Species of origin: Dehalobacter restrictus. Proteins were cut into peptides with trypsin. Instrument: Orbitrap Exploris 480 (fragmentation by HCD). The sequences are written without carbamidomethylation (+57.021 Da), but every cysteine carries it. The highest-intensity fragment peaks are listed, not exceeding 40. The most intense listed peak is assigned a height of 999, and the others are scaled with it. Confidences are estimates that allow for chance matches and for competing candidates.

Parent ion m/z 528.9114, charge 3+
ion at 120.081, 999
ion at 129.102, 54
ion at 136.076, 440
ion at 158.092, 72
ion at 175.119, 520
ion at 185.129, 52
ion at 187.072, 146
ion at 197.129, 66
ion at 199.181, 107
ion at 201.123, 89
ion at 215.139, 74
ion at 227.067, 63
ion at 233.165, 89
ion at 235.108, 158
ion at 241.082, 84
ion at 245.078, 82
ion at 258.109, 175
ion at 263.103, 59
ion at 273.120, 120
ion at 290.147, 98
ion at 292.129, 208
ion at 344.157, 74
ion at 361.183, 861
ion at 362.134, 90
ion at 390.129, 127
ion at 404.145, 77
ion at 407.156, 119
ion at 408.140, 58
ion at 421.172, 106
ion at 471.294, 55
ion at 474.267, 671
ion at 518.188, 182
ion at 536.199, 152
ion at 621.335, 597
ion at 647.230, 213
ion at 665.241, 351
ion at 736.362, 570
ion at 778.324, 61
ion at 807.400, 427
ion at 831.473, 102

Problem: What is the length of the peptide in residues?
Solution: 13 residues.

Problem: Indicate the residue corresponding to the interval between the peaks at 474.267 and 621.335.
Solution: The step is 147.068; phenylalanine (F) has residue mass 147.068 and matches it.

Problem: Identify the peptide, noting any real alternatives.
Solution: EDYQEIADFLADR
Chance of being right: 0.99

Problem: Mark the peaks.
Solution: y1 (175.12) | y2 (290.15) | y3 (361.18) | y4 (474.27) | y5 (621.34) | y6 (736.36) | y7 (807.40) | b2 (245.08) | b3 (408.14) | b4 (536.20) | b5 (665.24) | b6 (778.32) | y1-NH3 (158.09) | y2-NH3 (273.12) | y3-NH3 (344.16) | b2-H2O (227.07) | b3-H2O (390.13) | b4-H2O (518.19) | b5-H2O (647.23) | int. IA (185.13) | int. AD (187.07) | int. DF-CO (235.11) | int. QE (258.11) | int. DF (263.10) | int. YQ (292.13) | int. DYQ (407.16) | int. YQE (421.17) | immonium F (120.08) | immonium Y (136.08)

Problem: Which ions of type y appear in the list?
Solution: y1, y2, y3, y4, y5, y6 and y7.

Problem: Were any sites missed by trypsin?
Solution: None were missed.